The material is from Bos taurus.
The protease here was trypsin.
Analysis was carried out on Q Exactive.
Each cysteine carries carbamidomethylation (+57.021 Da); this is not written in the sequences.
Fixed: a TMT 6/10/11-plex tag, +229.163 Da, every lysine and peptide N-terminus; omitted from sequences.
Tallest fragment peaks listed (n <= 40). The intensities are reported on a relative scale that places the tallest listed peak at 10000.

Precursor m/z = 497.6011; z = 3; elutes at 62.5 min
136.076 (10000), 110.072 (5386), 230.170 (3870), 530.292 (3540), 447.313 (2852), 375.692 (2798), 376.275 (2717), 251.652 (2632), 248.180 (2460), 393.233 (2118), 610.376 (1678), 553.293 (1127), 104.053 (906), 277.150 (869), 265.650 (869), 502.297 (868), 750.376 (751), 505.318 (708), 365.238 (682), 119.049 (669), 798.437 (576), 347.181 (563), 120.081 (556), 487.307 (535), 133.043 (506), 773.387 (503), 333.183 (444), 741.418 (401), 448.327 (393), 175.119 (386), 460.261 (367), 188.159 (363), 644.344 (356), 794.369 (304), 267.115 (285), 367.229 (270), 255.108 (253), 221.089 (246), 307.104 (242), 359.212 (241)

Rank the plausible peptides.
YHYGMYAK
ID confidence: 99%
Other candidates: none close

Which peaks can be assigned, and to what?
immonium M at 104.05, immonium H at 110.07, immonium Y at 136.08, tag ion at 230.17, b2^2 at 265.65, b3^2 at 347.18, a1 at 365.24, b4^2 at 375.69, y1 at 376.28, b1 at 393.23, y2 at 447.31, a2 at 502.30, b2 at 530.29, y3 at 610.38, y4 at 741.42, b4 at 750.38, y5 at 798.44

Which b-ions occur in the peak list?
b1, b2, b3 and b4.